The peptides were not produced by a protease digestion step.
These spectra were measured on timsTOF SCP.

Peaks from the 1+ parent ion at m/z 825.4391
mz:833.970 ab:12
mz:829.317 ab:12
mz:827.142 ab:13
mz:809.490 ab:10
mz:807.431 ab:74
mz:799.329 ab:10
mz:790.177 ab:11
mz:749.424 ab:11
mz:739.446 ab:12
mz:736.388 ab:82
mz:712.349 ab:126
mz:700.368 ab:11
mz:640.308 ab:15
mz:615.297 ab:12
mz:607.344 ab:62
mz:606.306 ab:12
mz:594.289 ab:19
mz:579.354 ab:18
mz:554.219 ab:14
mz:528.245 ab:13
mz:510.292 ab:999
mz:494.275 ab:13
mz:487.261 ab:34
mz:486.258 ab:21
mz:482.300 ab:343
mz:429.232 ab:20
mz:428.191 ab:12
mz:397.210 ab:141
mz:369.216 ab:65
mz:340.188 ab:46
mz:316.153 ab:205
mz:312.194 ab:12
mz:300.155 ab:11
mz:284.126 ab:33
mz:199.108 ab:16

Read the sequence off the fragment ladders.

The neutral mass is 824.432 Da for the 1+ precursor at m/z 825.4391.

The y series is read from the C-terminus and starts from water plus a proton (19.018):
y? 316.153: +297.135 = a gap (residues unknown)
y? 429.232: +113.079 = L/I
y? 486.258: +57.026 = G
y? 615.297: +129.039 = E
y? 712.349: +97.052 = P
From the last y ion to the whole peptide (MH+): 113.09 = L/I

Start at 1.007 (a proton) and follow the b series from the N-terminus:
b? 340.188: +339.181 = a gap (residues unknown)
b? 397.210: +57.022 = G
b? 510.292: +113.082 = L/I
b? 607.344: +97.052 = P
b? 736.388: +129.044 = E
End of the b ladder to MH+ - H2O: 71.04 = A

The matching sequence is LPEGLPEA, which has a calculated mass of 824.428 Da. The ladders do not distinguish L from I.

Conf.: 0.99
Identified fragments: 284.126: int(PEG); 300.155: int(EGL); 312.194: a(3); 316.153: y(3); 340.188: b(3); 369.216: a(4); 397.210: b(4); 429.232: y(4); 482.300: a(5); 486.258: y(5); 510.292: b(5); 579.354: a(6); 607.344: b(6); 615.297: y(6); 712.349: y(7); 736.388: b(7); 807.431: precursor-H2O